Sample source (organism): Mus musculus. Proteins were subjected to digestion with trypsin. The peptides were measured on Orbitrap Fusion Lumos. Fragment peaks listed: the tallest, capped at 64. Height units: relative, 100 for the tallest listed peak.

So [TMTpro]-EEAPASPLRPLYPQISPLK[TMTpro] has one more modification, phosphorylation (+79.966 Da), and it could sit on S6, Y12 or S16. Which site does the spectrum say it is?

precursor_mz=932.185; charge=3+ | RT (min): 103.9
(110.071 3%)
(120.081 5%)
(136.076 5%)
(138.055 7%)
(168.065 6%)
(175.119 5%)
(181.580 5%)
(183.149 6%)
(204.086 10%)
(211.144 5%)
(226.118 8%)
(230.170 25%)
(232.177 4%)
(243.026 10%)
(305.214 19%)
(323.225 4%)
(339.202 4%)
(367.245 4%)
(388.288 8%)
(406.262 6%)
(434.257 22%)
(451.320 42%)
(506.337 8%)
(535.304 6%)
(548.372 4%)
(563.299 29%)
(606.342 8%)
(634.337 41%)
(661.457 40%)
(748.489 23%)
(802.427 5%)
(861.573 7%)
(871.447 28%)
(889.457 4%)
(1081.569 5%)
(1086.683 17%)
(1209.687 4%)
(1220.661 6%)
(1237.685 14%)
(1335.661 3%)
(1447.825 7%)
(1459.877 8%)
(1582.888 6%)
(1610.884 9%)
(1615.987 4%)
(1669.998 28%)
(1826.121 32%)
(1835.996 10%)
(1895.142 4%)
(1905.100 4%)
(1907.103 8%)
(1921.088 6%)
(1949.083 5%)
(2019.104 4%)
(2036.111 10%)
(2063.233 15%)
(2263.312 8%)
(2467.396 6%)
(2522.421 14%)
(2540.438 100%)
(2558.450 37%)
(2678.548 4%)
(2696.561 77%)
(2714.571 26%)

The signal assigned to y10 at 1459.877, y11 at 1615.987 and y13 at 1826.121 is compatible with S6 and not with Y12. Fits S6, not S16: y4 at 748.489, y7 at 1086.683 and y13 at 1826.121. Result: site S6, [TMTpro]-EEAPAS[Phospho]PLRPLYPQISPLK[TMTpro].

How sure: confident
Peak labels:
mz,ion
136.076,Y immonium
183.149,PL-CO internal
211.144,PL internal
226.118,PQ internal
305.214,cleaved tag
339.202,PQI internal
367.245,PLR internal
406.262,a1
434.257,b1
451.320,y1
535.304,a2
563.299,b2
606.342,a3
634.337,b3
661.457,y3
748.489,y4
802.427,b5
861.573,y5
871.447,b6-H3PO4
1086.683,y7
1237.685,b9-H3PO4
1335.661,b9
1447.825,b11-H3PO4
1459.877,y10
1610.884,b12-H3PO4
1615.987,y11
1826.121,y13
1835.996,b14-H3PO4
1895.142,y14-H3PO4
1949.083,b15-H3PO4
2036.111,b16-H3PO4
2063.233,y16-H3PO4
2263.312,y18-H3PO4